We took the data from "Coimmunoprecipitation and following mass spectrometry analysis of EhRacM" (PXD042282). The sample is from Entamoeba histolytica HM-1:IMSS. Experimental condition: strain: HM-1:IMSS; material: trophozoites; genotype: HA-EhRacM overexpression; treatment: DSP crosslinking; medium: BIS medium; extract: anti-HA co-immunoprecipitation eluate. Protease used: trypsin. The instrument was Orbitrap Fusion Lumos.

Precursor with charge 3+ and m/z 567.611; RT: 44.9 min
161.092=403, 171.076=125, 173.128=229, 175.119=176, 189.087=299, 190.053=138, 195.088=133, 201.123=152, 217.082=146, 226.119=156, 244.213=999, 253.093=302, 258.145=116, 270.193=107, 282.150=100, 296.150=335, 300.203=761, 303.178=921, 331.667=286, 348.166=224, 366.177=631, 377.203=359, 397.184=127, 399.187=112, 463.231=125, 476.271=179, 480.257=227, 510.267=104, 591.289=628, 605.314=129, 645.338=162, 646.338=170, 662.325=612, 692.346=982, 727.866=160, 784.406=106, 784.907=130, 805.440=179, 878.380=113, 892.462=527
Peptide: HDLPQAM[+15.9949]SISEVTEK (secure)
Chemical formula: C71H117N19O27S
Backbone bonds with an ion: 10 of 14
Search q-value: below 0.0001
Source protein: ADP-ribosylation factor (EHI_073470, C4LXL1)
Protein positions: 124-138
Neutral mass: 1699.811 Da
Residues whose order the peaks leave open: H1-D2, S8-I9, T13-K15
Matched peaks: y3+ at 377.203, y4+ at 476.271, y5+ at 605.314, y6+ at 692.346, y8+ at 892.462, b2+ at 253.093, b3+ at 366.177, b4+ at 463.231, b5+ at 591.289, b5++ at 296.150, b6+ at 662.325, b6++ at 331.667, y2-H2O+ at 258.145, b3-H2O+ at 348.166, b8-H2O+ at 878.380, int(SI-CO) at 173.128, int(SE-CO) at 189.087, int(SI) at 201.123, int(SE) at 217.082, int(PQ) at 226.119